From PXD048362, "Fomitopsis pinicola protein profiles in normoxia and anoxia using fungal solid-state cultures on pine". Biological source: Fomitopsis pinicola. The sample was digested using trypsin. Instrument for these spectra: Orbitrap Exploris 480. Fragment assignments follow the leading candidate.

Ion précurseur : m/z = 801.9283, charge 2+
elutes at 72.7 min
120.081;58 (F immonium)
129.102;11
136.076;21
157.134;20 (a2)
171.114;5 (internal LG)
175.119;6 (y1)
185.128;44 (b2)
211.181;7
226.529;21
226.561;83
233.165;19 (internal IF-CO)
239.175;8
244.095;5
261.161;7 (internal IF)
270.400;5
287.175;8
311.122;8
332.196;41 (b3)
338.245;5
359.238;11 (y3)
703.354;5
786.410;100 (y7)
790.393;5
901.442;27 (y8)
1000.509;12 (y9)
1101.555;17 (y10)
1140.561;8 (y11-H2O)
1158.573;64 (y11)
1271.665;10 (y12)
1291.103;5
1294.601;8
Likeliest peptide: AIFLGTVDPQSDLAR, very strong, 99%
Mods: none
Molecular formula: C71H115N19O23
Precursor mass error: +0.5 ppm
Share of listed intensity explained: 69%
Backbone bonds with an ion: 9 of 14
Precursor neutral mass: 1601.842 Da